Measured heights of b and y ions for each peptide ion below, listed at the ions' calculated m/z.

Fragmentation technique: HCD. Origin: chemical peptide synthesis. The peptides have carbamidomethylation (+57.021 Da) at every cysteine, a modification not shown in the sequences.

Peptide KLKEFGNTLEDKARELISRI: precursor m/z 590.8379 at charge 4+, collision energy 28
132.102 13 y1
242.186 9 b2
323.700 2 b5^2
352.211 2 b6^2
362.565 3 y9^3
370.281 3 b3
375.235 2 y3
400.907 3 y10^3
409.232 4 b7^2
443.921 4 y11^3
459.756 6 b8^2
479.296 4 y8^2
481.616 9 y12^3
499.324 3 b4
515.298 12 y13^3
516.298 6 b9^2
543.343 23 y9^2
544.302 3 b14^3
553.313 4 y14^3
572.320 11 y15^3
580.819 4 b10^2
600.857 31 y10^2
621.343 8 y16^3
638.333 5 b11^2
646.392 2 b5
664.357 8 y17^3
665.378 100 y11^2
702.380 2 b12^2
703.414 3 b6
707.055 41 y18^3
721.920 39 y12^2
744.750 30 y19^3
772.444 16 y13^2
817.457 5 b7
829.465 4 y14^2
857.976 7 y15^2
918.504 6 b8
996.031 6 y17^2

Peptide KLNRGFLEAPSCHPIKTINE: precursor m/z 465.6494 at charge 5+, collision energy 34
148.060 39 y1
242.186 4 b2
262.103 28 y2
285.180 2 b5^2
356.229 1 b3
358.714 36 b6^2
359.211 16 y6^2
375.187 3 y3
405.228 1 b11^3
407.737 13 y7^2
415.256 100 b7^2
432.552 22 y11^3
476.267 9 y8^2
479.777 95 b8^2
512.330 3 b4
515.296 24 b9^2
556.282 5 y9^2
599.798 15 y10^2
604.330 10 y5
607.338 1 b11^2
648.324 39 y11^2
683.843 2 y12^2
716.420 8 b6
814.467 19 y7
829.504 5 b7
951.526 3 y8
958.547 2 b8

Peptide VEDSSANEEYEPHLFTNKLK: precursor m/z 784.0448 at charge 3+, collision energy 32
147.113 13 y1
229.118 98 b2
260.197 19 y2
344.145 43 b3
388.292 6 y3
431.177 7 b4
500.801 8 y8^2
502.335 10 y4
518.209 2 b5
549.327 37 y9^2
603.382 23 y5
613.848 5 y10^2
695.380 14 y11^2
750.451 38 y6
759.901 16 y12^2
824.422 22 y13^2
863.535 21 y7
881.444 38 y14^2
916.963 28 y15^2
960.479 31 y16^2
1000.594 11 y8
1003.995 24 y17^2
1061.508 61 y18^2
1097.647 100 y9
1126.029 15 y19^2
1226.689 20 y10
1389.753 23 y11
1518.795 11 y12
1647.838 4 y13
1761.881 3 y14